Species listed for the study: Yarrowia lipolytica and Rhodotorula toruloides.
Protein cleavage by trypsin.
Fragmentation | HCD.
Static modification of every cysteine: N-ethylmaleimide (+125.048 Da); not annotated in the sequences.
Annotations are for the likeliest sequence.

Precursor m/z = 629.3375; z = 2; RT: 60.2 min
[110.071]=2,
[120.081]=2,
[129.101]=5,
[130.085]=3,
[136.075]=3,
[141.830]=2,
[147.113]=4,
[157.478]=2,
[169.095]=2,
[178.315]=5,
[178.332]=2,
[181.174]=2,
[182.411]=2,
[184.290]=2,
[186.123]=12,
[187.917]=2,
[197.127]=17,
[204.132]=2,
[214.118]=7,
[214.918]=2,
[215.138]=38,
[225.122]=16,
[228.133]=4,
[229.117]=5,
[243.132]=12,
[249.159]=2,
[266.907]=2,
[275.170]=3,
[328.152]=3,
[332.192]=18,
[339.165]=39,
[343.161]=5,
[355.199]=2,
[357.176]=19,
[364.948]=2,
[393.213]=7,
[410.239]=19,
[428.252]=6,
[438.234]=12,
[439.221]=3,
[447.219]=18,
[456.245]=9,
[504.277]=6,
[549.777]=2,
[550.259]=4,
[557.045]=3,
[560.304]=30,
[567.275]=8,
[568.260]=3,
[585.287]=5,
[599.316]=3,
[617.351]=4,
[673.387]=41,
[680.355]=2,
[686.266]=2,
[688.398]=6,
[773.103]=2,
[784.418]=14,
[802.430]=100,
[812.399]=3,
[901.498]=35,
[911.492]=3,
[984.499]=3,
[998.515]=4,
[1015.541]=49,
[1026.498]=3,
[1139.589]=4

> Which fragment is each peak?
147.113 = y_1, 275.170 = y_2, 332.192 = y_3, 447.219 = y_4, 560.304 = y_5, 673.387 = y_6, 802.430 = y_7, 901.498 = y_8, 1015.541 = y_9, 243.132 = b_2, 357.176 = b_3, 456.245 = b_4, 585.287 = b_5, 129.101 = y_1-H2O, 130.085 = y_1-NH3, 784.418 = y_7-H2O, 998.515 = y_9-NH3, 225.122 = b_2-H2O, 339.165 = b_3-H2O, 438.234 = b_4-H2O, 439.221 = b_4-NH3, 567.275 = b_5-H2O, 568.260 = b_5-NH3, 680.355 = b_6-H2O, 215.138 = a_2, 428.252 = a_4, 186.123 = internal NV-CO, 214.118 = internal NV, 228.133 = internal LN, 229.117 = internal VE, 343.161 = internal NVE

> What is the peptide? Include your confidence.
ELNVEILN[Deamidated]GQK (confident)

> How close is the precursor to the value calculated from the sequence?
-0.6 ppm, based on a calculated m/z of 629.3379.

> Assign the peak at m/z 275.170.
The identity of the m/z 275.170 peak is y_2: the last 2 residues (QK), charge 1+.

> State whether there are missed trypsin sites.
No missed cleavages.